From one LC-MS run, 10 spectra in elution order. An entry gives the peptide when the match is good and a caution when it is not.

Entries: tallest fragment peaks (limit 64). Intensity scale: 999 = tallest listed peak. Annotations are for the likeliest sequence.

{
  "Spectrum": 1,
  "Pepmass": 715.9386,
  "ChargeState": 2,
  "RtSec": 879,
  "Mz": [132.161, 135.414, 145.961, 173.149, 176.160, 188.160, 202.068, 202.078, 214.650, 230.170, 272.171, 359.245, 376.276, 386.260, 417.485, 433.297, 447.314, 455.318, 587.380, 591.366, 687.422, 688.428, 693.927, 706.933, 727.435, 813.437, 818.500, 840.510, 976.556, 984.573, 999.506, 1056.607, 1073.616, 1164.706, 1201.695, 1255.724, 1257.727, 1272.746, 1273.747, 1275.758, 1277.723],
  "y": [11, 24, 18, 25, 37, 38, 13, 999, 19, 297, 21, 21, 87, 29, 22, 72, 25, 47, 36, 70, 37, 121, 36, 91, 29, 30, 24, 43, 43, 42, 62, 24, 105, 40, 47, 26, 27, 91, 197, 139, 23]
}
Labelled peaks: 376.276: y1 | 447.314: y2 | 591.366: y4 | 818.500: y6 | 976.556: y8 | 1073.616: y9 | 455.318: b2 | 727.435: b5 | 840.510: b6 | 984.573: b8 | 359.245: y1-NH3 | 687.422: y5-NH3 | 1056.607: y9-NH3 | 706.933: prec-H2O++ | 230.170: tag ion
Peptide: K[TMT6plex]PTGNLGSAK[TMT6plex]
Posterior probability: 0.85
Also possible: [TMT6plex]-KPTGNLGSAK[TMT6plex] [0.05]

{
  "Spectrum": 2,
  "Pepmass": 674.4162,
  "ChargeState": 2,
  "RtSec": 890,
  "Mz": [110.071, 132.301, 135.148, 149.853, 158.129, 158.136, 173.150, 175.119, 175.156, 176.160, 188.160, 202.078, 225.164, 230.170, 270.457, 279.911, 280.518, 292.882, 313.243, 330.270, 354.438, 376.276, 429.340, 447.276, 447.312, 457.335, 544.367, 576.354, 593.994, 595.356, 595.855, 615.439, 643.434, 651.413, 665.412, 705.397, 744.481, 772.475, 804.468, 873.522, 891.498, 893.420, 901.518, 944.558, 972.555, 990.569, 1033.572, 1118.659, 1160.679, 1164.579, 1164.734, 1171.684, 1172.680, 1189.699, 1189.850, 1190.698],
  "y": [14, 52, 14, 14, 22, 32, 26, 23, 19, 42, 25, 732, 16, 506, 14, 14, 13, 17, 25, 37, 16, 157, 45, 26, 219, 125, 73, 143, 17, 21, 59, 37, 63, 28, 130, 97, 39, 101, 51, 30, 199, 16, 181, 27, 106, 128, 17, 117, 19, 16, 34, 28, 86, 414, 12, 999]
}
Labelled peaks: 376.276: y1 | 447.312: y2 | 576.354: y3 | 705.397: y4 | 804.468: y5 | 891.498: y6 | 990.569: y7 | 457.335: b2 | 544.367: b3 | 643.434: b4 | 772.475: b5 | 901.518: b6 | 972.555: b7 | 330.270: a1 | 429.340: a2 | 615.439: a4 | 744.481: a5 | 873.522: a6 | 944.558: a7 | 665.412: prec-H2O++ | 230.170: tag ion
Peptide: K[TMT6plex]VSVEEAK[TMT6plex]
Posterior probability: 0.80
Also possible: [TMT6plex]-KVSVEEAK[TMT6plex] [0.15]

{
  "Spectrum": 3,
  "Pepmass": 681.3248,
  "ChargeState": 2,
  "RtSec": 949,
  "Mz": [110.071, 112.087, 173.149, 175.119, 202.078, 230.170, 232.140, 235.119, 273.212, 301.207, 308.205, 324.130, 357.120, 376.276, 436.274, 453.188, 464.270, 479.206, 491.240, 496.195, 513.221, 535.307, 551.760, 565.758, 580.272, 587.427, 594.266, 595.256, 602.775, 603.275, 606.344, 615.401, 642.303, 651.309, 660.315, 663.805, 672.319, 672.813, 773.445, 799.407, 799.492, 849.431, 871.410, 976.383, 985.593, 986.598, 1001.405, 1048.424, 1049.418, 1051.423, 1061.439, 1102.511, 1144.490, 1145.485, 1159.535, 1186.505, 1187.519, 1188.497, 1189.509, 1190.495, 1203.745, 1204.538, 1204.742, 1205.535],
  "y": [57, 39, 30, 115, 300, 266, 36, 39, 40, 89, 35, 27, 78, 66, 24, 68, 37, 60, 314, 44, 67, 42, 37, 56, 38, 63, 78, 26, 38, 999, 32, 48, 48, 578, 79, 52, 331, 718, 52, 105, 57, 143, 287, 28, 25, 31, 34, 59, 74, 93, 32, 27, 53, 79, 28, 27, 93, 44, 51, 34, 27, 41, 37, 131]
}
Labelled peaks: 175.119: y1 | 232.140: y2 | 491.240: y4 | 1061.439: y9 | 301.207: b1 | 464.270: b2 | 535.307: b3 | 606.344: b4 | 871.410: b6 | 273.212: a1 | 436.274: a2 | 672.319: prec-H2O++ | 672.813: prec-NH3++ | 112.087: immonium R-NH3 | 230.170: tag ion
Peptide: [TMT6plex]-AYAAQDMQGR with a sodium ion in place of a proton (+21.982 Da); the site is not settled
Posterior probability: 0.90

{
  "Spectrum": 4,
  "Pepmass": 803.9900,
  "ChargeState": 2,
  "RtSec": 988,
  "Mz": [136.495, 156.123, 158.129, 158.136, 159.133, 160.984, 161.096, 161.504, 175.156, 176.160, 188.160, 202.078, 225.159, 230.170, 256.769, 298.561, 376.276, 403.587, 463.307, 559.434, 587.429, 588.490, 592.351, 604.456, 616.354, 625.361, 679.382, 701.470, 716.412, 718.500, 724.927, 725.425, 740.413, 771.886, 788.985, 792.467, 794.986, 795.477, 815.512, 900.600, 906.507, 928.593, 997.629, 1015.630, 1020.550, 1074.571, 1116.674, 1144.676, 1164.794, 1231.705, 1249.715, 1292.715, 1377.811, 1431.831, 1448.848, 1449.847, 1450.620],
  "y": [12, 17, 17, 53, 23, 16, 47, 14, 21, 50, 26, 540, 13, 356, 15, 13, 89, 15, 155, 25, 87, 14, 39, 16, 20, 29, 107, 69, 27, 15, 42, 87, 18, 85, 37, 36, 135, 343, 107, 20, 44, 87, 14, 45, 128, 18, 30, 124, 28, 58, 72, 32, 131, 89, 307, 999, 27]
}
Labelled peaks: 376.276: y1 | 463.307: y2 | 592.351: y3 | 679.382: y4 | 792.467: y5 | 906.507: y6 | 1020.550: y7 | 587.429: b1 | 701.470: b2 | 815.512: b3 | 928.593: b4 | 1015.630: b5 | 1144.676: b6 | 1231.705: b7 | 616.354: b7++ | 559.434: a1 | 900.600: a4 | 1116.674: a6 | 794.986: prec-H2O++ | 795.477: prec-NH3++ | 230.170: tag ion
Peptide: [TMT6plex]-K[TMT6plex]NNLSQ[Deamidated]SK[TMT6plex]
Posterior probability: 0.99

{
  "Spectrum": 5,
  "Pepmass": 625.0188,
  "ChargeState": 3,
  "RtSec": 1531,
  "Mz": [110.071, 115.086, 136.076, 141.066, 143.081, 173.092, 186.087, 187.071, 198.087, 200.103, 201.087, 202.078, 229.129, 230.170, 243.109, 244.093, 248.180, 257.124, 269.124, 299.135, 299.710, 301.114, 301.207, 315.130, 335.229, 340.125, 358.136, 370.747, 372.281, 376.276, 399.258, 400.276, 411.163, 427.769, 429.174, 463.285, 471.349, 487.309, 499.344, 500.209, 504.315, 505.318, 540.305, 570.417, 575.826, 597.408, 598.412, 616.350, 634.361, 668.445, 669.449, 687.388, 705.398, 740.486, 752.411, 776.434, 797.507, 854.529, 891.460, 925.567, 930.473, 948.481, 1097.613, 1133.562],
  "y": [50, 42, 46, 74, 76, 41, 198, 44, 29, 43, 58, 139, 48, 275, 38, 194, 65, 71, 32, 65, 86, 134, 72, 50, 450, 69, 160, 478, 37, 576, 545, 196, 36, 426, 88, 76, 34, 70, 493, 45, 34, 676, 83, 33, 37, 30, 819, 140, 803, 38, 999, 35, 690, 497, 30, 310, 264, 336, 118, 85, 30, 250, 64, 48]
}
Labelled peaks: 376.276: y1 | 505.318: y2 | 634.361: y3 | 705.398: y4 | 776.434: y5 | 891.460: y6 | 948.481: y7 | 1133.562: y10 | 301.207: b1 | 400.276: b2 | 499.344: b3 | 598.412: b4 | 669.449: b5 | 740.486: b6 | 797.507: b7 | 854.529: b8 | 925.567: b9 | 1097.613: b11 | 487.309: y2-H2O | 616.350: y3-H2O | 687.388: y4-H2O | 930.473: y7-H2O | 372.281: a2 | 471.349: a3 | 570.417: a4 | 115.086: internal-AA-CO | 143.081: internal-AA | 173.092: internal-AE-CO | 186.087: internal-AGG | 187.071: internal-DA | 200.103: internal-AAG | 201.087: internal-AE | 243.109: internal-GGAG | 244.093: internal-AGD | 257.124: internal-AAGG | 301.114: internal-GAGD | 315.130: internal-AGDA | 230.170: tag ion
Peptide: [TMT6plex]-AVVVAAGGAGDAAEEK[TMT6plex]
Posterior probability: 0.99

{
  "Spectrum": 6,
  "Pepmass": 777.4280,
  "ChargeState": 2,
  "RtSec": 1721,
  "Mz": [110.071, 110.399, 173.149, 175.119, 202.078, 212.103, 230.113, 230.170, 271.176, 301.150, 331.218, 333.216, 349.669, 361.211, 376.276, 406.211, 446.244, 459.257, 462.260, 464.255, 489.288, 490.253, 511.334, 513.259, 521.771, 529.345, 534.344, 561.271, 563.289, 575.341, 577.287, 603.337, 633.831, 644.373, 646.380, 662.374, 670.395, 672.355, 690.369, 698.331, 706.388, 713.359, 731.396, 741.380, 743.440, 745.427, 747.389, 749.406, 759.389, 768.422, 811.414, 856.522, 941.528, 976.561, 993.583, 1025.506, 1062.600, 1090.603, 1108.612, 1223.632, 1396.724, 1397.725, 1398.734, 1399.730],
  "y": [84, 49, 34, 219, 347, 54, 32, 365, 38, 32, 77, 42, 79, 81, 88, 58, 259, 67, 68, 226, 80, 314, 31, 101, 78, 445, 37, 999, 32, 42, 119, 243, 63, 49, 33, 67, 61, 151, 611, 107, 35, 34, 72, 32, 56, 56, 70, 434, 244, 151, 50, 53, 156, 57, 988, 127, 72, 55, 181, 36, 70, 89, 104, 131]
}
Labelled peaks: 175.119: y1 | 529.345: y4 | 644.373: y5 | 743.440: y6 | 856.522: y7 | 993.583: y8 | 1108.612: y9 | 1223.632: y10 | 331.218: b1 | 446.244: b2 | 561.271: b3 | 698.331: b4 | 811.414: b5 | 406.211: b5++ | 1025.506: b7 | 513.259: b7++ | 577.287: b8++ | 633.831: b9++ | 690.369: b10++ | 271.176: y2-NH3 | 511.334: y4-H2O | 976.561: y8-NH3 | 1090.603: y9-H2O | 768.422: prec-H2O++ | 110.071: immonium H | 230.170: tag ion
Peptide: [TMT6plex]-TDN[Deamidated]HIVDQLIR
Posterior probability: 0.99

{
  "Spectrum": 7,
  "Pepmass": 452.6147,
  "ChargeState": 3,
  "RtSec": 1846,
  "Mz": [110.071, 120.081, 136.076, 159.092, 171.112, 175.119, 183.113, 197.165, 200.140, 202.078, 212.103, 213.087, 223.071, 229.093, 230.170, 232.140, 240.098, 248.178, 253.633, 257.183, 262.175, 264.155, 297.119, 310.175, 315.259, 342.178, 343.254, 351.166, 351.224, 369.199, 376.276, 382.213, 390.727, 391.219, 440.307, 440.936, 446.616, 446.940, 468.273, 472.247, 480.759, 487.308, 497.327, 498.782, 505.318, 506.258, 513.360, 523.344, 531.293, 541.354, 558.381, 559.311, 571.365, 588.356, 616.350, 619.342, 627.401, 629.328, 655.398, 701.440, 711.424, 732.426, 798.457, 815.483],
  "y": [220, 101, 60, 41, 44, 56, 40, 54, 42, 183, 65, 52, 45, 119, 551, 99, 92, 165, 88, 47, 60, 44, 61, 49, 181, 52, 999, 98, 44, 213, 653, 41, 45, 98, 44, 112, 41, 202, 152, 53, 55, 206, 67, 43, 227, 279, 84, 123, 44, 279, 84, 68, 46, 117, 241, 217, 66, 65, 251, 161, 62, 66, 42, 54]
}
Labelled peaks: 376.276: y1 | 505.318: y2 | 588.356: y3 | 701.440: y4 | 351.224: y4++ | 815.483: y5 | 343.254: b1 | 440.307: b2 | 541.354: b3 | 655.398: b4 | 487.308: y2-H2O | 798.457: y5-NH3 | 498.782: y7-NH3++ | 523.344: b3-H2O | 315.259: a1 | 513.360: a3 | 627.401: a4 | 446.616: prec-H2O+++ | 446.940: prec-NH3+++ | 213.087: internal-T[Dehydrated]E | 230.170: tag ion
Peptide: [TMT6plex]-LPTNLT[Dehydrated]EK[TMT6plex]
Posterior probability: 0.90

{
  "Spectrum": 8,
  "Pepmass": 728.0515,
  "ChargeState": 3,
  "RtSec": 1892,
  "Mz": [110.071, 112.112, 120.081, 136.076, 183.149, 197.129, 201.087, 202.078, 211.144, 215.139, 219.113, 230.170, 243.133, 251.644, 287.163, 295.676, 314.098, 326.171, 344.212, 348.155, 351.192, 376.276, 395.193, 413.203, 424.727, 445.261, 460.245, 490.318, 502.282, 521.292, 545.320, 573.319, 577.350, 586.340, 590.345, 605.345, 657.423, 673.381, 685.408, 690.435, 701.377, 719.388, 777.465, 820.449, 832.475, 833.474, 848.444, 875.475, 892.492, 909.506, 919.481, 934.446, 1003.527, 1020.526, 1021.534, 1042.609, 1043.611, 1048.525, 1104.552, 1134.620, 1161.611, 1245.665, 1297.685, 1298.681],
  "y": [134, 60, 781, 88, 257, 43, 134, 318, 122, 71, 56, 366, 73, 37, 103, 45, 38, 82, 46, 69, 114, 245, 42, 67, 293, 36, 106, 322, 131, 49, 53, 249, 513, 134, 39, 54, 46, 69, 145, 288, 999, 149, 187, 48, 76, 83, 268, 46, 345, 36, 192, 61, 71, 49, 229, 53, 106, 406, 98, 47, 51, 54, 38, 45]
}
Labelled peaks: 376.276: y1 | 490.318: y2 | 577.350: y3 | 690.435: y4 | 777.465: y5 | 892.492: y6 | 1021.534: y7 | 1134.620: y8 | 344.212: b1 | 445.261: b2 | 502.282: b3 | 573.319: b4 | 701.377: b5 | 848.444: b6 | 919.481: b7 | 1048.525: b8 | 1161.611: b9 | 1003.527: y7-H2O | 673.381: a5 | 820.449: a6 | 1020.526: a8 | 201.087: internal-AE | 215.139: internal-EL-CO | 219.113: internal-FA | 243.133: internal-EL | 348.155: internal-FAE | 120.081: immonium F | 230.170: tag ion
Peptide: [TMT6plex]-NTGAQFAELEN[Deamidated]SLSNK[TMT6plex]
Posterior probability: 0.99

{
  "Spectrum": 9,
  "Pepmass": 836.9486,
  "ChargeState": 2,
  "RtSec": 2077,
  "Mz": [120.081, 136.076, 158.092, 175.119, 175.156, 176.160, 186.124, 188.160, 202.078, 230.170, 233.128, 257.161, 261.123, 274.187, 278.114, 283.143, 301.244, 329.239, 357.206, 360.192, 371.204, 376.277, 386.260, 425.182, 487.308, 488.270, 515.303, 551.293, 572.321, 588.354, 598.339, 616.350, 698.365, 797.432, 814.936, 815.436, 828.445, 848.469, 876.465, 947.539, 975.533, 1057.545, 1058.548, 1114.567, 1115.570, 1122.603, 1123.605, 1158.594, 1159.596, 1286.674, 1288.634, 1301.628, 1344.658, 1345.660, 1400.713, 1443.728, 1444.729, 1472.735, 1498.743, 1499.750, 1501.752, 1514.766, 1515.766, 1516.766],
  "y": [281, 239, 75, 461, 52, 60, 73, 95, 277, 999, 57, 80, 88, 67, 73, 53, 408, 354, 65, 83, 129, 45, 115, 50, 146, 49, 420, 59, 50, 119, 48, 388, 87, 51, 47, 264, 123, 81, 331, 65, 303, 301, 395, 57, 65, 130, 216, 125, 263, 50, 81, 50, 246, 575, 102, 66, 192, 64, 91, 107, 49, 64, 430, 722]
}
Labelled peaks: -
Peptide: none found

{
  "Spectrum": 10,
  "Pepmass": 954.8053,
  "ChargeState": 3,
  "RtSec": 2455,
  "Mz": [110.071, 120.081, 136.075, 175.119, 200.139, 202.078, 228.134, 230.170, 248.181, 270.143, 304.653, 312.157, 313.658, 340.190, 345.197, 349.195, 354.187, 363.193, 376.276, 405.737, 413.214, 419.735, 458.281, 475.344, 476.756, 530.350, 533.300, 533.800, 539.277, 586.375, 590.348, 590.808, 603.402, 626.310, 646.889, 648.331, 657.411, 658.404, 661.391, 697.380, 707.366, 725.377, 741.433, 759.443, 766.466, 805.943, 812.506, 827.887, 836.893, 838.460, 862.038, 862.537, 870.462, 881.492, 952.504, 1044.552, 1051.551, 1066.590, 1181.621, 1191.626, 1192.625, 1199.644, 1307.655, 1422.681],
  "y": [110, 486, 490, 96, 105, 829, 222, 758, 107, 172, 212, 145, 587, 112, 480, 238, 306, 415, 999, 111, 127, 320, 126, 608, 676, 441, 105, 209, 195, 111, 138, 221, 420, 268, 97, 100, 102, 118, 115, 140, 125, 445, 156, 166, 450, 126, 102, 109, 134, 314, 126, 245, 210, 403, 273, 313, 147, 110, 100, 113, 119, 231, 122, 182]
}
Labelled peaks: 376.276: y1 | 475.344: y2 | 603.402: y3 | 766.466: y4 | 881.492: y5 | 1044.552: y6 | 1191.626: y7 | 345.197: b1 | 539.277: b3 | 270.143: b3++ | 626.310: b4 | 313.658: b4++ | 725.377: b5 | 363.193: b5++ | 838.460: b6 | 419.735: b6++ | 952.504: b7 | 476.756: b7++ | 533.300: b8++ | 590.808: b9++ | 648.331: b10++ | 586.375: y3-NH3 | 304.653: b4-H2O++ | 707.366: b5-H2O | 354.187: b5-H2O++ | 827.887: b13-NH3++ | 697.380: a5 | 200.139: internal-IN-CO | 228.134: internal-IN | 110.071: immonium H | 120.081: immonium F | 136.075: immonium Y | 230.170: tag ion | 1192.625: y7 M+1
Peptide: [TMT6plex]-N[Deamidated]GHSVINIDN[Deamidated]FDNFYDYQVK[TMT6plex]
Posterior probability: 0.70
Also possible: [TMT6plex]-N[Deamidated]GHSVINIDNFDN[Deamidated]FYDYQVK[TMT6plex] [0.25]

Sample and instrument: In terms of species, the sample is from Chryseobacterium sp. P567. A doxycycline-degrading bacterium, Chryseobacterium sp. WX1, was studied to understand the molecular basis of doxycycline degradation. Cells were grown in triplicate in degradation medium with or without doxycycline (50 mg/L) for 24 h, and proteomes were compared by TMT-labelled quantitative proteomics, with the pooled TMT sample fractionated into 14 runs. The sample: strain: WX1; material: cells; time: 24 h; medium: doxycycline degradation medium. The proteins had been digested by trypsin. The spectra come from Orbitrap Exploris 480, and fragmentation was by HCD.